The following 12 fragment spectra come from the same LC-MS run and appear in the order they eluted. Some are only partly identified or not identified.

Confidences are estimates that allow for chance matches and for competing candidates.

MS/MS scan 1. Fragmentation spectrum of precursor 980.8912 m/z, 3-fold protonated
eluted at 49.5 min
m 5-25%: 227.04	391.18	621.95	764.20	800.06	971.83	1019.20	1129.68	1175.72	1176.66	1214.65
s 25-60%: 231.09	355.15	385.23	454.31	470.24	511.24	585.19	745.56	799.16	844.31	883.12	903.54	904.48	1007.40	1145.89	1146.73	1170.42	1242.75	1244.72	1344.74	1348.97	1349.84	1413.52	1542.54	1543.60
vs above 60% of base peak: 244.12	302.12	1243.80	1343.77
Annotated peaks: 244.12 (y2 +PK); 454.31 (y4 +PI); 1175.72 (y11); 1343.77 (y13 +PA); 1019.20 (y19++); 385.23 (b3 +RVE); 903.54 (b8); 1129.68 (b10 +PE); 1242.75 (b11 +L); 621.95 (b11++); 799.16 (b14++ +PEK); 883.12 (b16++ +PA); 1145.89 (b21++); 764.20 (b21+++); 1243.80 (b23++ +PV); 1348.97 (b25++ +PI); 1214.65 (a11); 904.48 (b8 isotope); 1344.74 (y13 isotope)
Proposed sequence: RVEPPPKVPELPEKPAPEEVAPVPIPK selected as M+1
Confidence in the match: very likely
Bonds covered: 9 of 26; Protein: Titin (TTN, Q8WZ42); Residues: 10208-10234; Species: Homo sapiens; Residues whose order the peaks leave open: R1-E3, P4-V8, P9-E10, P12-K14, P15-A16, P17-A21, P22-V23, P24-I25, P26-K27

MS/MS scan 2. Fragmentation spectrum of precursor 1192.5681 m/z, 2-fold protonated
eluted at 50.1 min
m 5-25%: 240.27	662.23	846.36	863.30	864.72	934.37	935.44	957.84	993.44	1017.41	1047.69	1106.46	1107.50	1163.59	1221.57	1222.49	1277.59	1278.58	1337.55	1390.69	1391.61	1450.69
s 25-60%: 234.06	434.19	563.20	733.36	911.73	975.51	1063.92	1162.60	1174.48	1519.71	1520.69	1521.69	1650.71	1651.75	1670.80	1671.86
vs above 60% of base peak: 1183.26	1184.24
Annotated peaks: 234.06 (y2 +SK); 434.19 (y4 +TV); 563.20 (y5 +E); 662.23 (y6 +V); 863.30 (y8 +SN); 934.37 (y9 +A); 1047.69 (y10 +L); 1162.60 (y11 +D); 1277.59 (y12 +D); 1390.69 (y13 +I); 1519.71 (y14 +E); 1650.71 (y15 +M); 1063.92 (y19++); 733.36 (b6); 993.44 (b8 +ME); 1106.46 (b9 +I); 1221.57 (b10 +D); 846.36 (b7-H2O or y8-NH3); 975.51 (b17++ or b8-H2O); 1183.26 (precursor-H2O++); 1163.59 (y11 isotope); 1222.49 (b10 isotope); 1278.58 (y12 isotope); 1651.75 (y15 isotope)
Proposed sequence: EKSEMKMEIDDLASNVETVSK selected as M+1
Confidence in the match: toss-up

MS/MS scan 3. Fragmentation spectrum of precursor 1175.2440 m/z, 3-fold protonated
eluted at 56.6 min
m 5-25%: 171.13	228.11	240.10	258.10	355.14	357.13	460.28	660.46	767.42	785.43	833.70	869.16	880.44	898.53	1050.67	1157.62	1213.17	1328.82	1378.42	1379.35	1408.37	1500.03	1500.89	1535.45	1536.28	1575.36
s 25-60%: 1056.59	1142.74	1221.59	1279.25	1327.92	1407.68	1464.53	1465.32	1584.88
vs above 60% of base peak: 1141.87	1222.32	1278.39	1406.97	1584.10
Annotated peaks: 785.43 (y14++); 833.70 (y15++ +P); 869.16 (y16++ +A); 1141.87 (y20++); 1221.59 (y21++ +C[Carbamidomethyl]); 1278.39 (y22++ +L); 1327.92 (y23++ +V); 1378.42 (y24++ +T); 1406.97 (y25++ +G); 1464.53 (y26++ +D); 1500.03 (y27++ +A); 1535.45 (y28++ +A); 1584.10 (y29++ +P); 1056.59 (y29+++); 171.13 (b2 +VA); 228.11 (b3 +G); 357.13 (b4 +E)
Proposed sequence: VAGEPAADGTVLC[Carbamidomethyl]PC[Carbamidomethyl]C[Carbamidomethyl]QAPTRPQALSTNLQLAR selected as M+1
Confidence in the match: toss-up
Competing matches: VAGEPAADGTVLC[Carbamidomethyl]PC[Carbamidomethyl]C[Carbamidomethyl]QAPTRPQ[Deamidated]ALSTNLQLAR (long shot); VAGEPAADGTVLC[Carbamidomethyl]PC[Carbamidomethyl]C[Carbamidomethyl]QAPTRPQALSTNLQ[Deamidated]LAR (long shot); VAGEPAADGTVLC[Carbamidomethyl]PC[Carbamidomethyl]C[Carbamidomethyl]QAPTRPQALSTN[Deamidated]LQLAR (long shot)

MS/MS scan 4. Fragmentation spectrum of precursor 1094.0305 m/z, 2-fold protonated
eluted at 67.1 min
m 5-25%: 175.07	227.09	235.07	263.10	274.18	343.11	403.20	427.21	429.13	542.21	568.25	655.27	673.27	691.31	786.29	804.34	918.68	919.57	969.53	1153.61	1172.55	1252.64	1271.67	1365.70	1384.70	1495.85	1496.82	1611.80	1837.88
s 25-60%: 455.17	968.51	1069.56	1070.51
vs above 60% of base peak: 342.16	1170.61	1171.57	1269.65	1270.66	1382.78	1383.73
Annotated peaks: 175.07 (y1 +R); 274.18 (y2 +V); 403.20 (y3 +E); 1070.51 (y9); 1171.57 (y10 +T); 1270.66 (y11 +V); 1383.73 (y12 +I); 1496.82 (y13 +I); 1611.80 (y14 +D); 1837.88 (y16 +PE); 919.57 (y16++); 263.10 (b2 +DF); 691.31 (b6); 804.34 (b7 +I); 1153.61 (y10-H2O); 1252.64 (y11-H2O); 1365.70 (y12-H2O); 429.13 (b4-H2O); 673.27 (b6-H2O); 786.29 (b7-H2O); 235.07 (a2); 1172.55 (y10 isotope); 1271.67 (y11 isotope); 1384.70 (y12 isotope)
Proposed sequence: DFSPEDIIVTTSNN[Deamidated]HIEVR
Confidence in the match: toss-up
Competing matches: DFSPEDIIVTTSN[Deamidated]NHIEVR (long shot)
Protein: Heat shock protein beta-7 (HSPB7, Q9UBY9); Residues: 90-108; Species: Homo sapiens

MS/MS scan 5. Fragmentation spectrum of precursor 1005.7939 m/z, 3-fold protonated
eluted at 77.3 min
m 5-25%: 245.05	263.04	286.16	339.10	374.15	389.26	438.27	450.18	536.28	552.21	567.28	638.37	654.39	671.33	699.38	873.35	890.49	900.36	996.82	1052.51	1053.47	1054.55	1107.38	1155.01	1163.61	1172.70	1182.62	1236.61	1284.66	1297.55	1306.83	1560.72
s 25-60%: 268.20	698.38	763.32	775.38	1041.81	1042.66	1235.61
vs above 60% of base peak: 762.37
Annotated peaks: 389.26 (y3 +LEK); 536.28 (y4 +M[Oxidation]); 762.37 (y6 +PE); 890.49 (y7 +Q); 1053.47 (y8 +Y); 1182.62 (y9 +E); 1297.55 (y10 +D); 1172.70 (y20++); 286.16 (b3 +VSV); 671.33 (b7); 873.35 (y7-NH3); 1163.61 (y20-H2O++); 268.20 (b3-H2O); 438.27 (b5-H2O); 552.21 (b6-H2O); 654.39 (b7-NH3); 763.32 (y6 isotope); 1054.55 (y8 isotope)
Proposed sequence: VSVVANTPSGPVEAFDFDEYQPEM[Oxidation]LEK selected as M+1
Confidence in the match: long shot
Competing matches: VSVVAN[Deamidated]TPSGPVEAFDFDEYQPEM[Oxidation]LEK (long shot)

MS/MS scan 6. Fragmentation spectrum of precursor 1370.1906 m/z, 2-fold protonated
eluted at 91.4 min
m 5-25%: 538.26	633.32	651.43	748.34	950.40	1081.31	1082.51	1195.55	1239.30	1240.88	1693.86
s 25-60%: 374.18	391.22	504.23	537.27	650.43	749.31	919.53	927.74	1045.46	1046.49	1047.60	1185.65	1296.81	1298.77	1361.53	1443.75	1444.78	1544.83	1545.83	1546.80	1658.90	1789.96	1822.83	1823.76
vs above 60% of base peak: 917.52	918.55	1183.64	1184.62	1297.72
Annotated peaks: -
Proposed sequence: no peptide assigned

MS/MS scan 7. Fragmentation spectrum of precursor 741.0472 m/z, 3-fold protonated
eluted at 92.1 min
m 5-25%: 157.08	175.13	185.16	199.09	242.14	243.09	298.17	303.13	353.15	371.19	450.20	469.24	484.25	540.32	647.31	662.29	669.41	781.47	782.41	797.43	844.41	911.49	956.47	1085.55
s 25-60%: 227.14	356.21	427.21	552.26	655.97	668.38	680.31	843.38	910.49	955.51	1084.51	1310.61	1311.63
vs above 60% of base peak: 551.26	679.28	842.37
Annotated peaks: 175.13 (y1 +R); 303.13 (y2 +Q); 450.20 (y3 +F); 551.26 (y4 +T); 679.28 (y5 +Q); 842.37 (y6 +Y); 955.51 (y7 +L); 1084.51 (y8 +E); 1310.61 (y10 +PE); 655.97 (y10++); 185.16 (b2 +AL); 298.17 (b3 +L); 427.21 (b4 +E); 540.32 (b5 +L); 662.29 (y5-NH3); 157.08 (a2 or y1-H2O); 647.31 (y10-NH3++ or y10-H2O++); 552.26 (y4 isotope); 680.31 (y5 isotope); 843.38 (y6 isotope); 956.47 (y7 isotope); 1085.55 (y8 isotope); 1311.63 (y10 isotope)
Proposed sequence: ALLELQ[Deamidated]LEPEELYQTFQR
Confidence in the match: likely
Competing matches: ALLELQLEPEELYQTFQR selected as M+1 (long shot); ALLELQLEPEELYQ[Deamidated]TFQR (long shot)
Protein: Elongation factor 2 (EEF2, P13639); Residues: 163-180; Species: Homo sapiens

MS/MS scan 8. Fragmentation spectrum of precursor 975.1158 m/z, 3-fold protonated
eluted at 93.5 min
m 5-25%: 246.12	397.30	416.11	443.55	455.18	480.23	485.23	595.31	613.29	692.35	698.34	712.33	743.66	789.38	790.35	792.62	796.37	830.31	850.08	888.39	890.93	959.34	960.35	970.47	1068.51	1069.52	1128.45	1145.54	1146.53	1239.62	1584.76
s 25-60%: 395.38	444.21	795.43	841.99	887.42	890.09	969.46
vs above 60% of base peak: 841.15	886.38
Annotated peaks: 480.23 (y4); 595.31 (y5 +D); 692.35 (y6 +P); 789.38 (y7 +P); 395.38 (y7++); 886.38 (y8 +P); 444.21 (y8++); 1584.76 (y14); 890.09 (y16++ +PP); 246.12 (b2 +NM); 830.31 (b8); 1145.54 (b11 +FPA); 485.23 (y9-H3PO4++); 1068.51 (y10-H3PO4); 743.66 (y14-H3PO4++); 416.11 (b4-H2O); 698.34 (b7-NH3); 959.34 (b9-H2O); 1128.45 (b11-NH3); 792.62 (y15-H3PO4++ or y14++); 841.15 (y16-H3PO4++ or y15++); 790.35 (y7 isotope); 887.42 (y8 isotope); 1069.52 (y10-H3PO4 isotope); 1146.53 (b11 isotope)
Proposed sequence: NMTSPIADFPAPPPYSAVT[Phospho]PPPDAFSR
Confidence in the match: very likely
Error: -1.5 ppm; Bonds covered: 9 of 26; Protein: Synaptopodin-2 (SYNPO2, Q9UMS6); Residues: 608-634; Species: Homo sapiens; Residues whose order the peaks leave open: N1-M2, T3-D8, F9-A11, P14-T19, A24-R27

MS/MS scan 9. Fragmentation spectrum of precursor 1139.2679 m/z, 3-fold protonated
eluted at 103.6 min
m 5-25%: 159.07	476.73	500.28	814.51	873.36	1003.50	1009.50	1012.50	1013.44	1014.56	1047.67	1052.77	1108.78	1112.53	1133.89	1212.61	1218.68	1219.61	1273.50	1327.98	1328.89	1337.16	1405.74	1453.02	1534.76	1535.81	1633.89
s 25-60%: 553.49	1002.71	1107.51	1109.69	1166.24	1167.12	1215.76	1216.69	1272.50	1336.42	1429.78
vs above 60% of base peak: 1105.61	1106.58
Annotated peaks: 500.28 (y4); 476.73 (y8++); 1009.50 (y9 +G); 1405.74 (y13); 1534.76 (y14 +E); 1633.89 (y15 +V); 1052.77 (y19++); 1109.69 (y20++ +N); 1166.24 (y21++ +L); 1215.76 (y22++ +V); 1272.50 (y23++ +L); 1336.42 (y24++ +Q); 873.36 (b8); 1047.67 (y28-H2O+++); 159.07 (imm W); 1535.81 (y14 isotope)
Proposed sequence: GLSDGEWQLVLNVWGKVEADIPGHGQ[Deamidated]EVLIR
Confidence in the match: toss-up

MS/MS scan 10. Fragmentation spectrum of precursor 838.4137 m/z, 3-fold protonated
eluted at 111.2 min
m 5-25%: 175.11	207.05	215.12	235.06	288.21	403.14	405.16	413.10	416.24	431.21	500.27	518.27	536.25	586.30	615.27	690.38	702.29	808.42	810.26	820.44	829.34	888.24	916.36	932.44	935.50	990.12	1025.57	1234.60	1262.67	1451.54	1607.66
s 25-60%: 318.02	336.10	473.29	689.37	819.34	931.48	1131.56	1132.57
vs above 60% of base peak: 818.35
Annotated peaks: 175.11 (y1 +R); 288.21 (y2 +I); 416.24 (y3 +Q); 473.29 (y4 +G); 586.30 (y5 +L); 689.37 (y6 +C); 818.35 (y7 +E); 931.48 (y8 +L); 1131.56 (y10 +SL); 1262.67 (y11 +M); 1607.66 (y14 +EDT); 235.06 (b2 +AY); 336.10 (b3 +T); 536.25 (b5 +IS); 318.02 (b3-H2O); 431.21 (b4-H2O); 518.27 (b5-H2O); 615.27 (b6-H2O); 702.29 (b7-H2O); 1451.54 (b14-H2O); 207.05 (a2); 690.38 (y6 isotope); 819.34 (y7 isotope); 932.44 (y8 isotope); 1132.57 (y10 isotope)
Proposed sequence: AYTISPSSVEDTMSLLECLGQIR
Confidence in the match: near certain
Error: +0.1 ppm; Bonds covered: 14 of 22; Protein: Ryanodine receptor 1 (RYR1, P21817); Residues: 2141-2163; Species: Homo sapiens; Residues whose order the peaks leave open: A1-Y2, I4-S5, P6-V9, E10-T12, S14-L15

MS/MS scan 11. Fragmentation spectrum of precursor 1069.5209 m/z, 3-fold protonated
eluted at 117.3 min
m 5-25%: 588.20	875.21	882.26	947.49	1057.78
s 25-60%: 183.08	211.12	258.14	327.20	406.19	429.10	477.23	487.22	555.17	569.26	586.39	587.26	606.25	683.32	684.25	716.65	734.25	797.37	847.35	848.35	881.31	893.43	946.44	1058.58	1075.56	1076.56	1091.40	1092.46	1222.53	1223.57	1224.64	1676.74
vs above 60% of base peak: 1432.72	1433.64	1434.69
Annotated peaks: 406.19 (y3 +MQK); 477.23 (y4 +A); 606.25 (y5 +E); 734.25 (y6 +Q); 847.35 (y7 +I); 946.44 (y8 +V); 1075.56 (y9 +E); 1222.53 (y10 +F); 1432.72 (y12 +PL); 716.65 (y12++); 881.31 (b8); 1091.40 (b10 +PL); 258.14 (y2-NH3); 1057.78 (y19++ or b20-NH3++); 882.26 (b8 isotope); 947.49 (y8 isotope); 1092.46 (b10 isotope); 1223.57 (y10 isotope)
Proposed sequence: MYPTDDSAPLPAGTLDQPLFEVIQEAMQK selected as M+1
Confidence in the match: likely
Competing matches: MYPTDDSAPLPAGTLDQ[Deamidated]PLFEVIQEAMQK (long shot)
Protein: Glycogen debranching enzyme (AGL, P35573); Residues: 1182-1210; Species: Homo sapiens

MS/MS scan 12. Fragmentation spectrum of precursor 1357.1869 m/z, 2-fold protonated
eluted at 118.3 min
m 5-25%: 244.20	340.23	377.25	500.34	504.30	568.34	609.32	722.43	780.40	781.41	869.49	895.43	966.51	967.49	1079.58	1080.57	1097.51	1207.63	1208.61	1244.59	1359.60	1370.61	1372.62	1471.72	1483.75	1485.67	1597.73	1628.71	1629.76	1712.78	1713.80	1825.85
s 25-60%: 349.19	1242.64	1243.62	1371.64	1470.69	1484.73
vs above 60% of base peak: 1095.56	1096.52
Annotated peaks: 504.30 (y5); 780.40 (y7 +LY); 895.43 (y8 +D); 966.51 (y9 +A); 1079.58 (y10 +L); 1208.61 (y11 +Q[Deamidated]); 1371.64 (y12 +Y); 1484.73 (y13 +L); 1597.73 (y14 +I); 1712.78 (y15 +D); 1825.85 (y16 +I); 349.19 (b3 +YGQ); 1372.62 (y12 isotope); 1485.67 (y13 isotope); 1713.80 (y15 isotope)
Proposed sequence: YGQVTPLEIDILYQ[Deamidated]LADLYNASGR
Confidence in the match: very likely
Error: -2.0 ppm; Bonds covered: 12 of 23; Protein: Electrogenic aspartate/glutamate antiporter SLC25A12, mitochondrial (SLC25A12, O75746); Residues: 260-283; Species: Homo sapiens; Residues whose order the peaks leave open: Y1-Q3, V4-E8, L18-Y19, N20-R24

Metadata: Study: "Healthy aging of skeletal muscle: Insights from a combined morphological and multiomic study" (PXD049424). The sample under study is from Homo sapiens. Cryosections lysed in SDS buffer with sonication, reduced (TCEP), alkylated (IAA), S-Trap trypsin digestion; nano-LC C18 120 min gradient, DIA acquisition on Orbitrap with iRT standards; MaxQuant library-based LFQ. Digestion enzyme: trypsin. Data were collected with HCD fragmentation on Orbitrap Fusion Lumos. Fragments were measured at unit resolution, so match them within 0.5 m/z.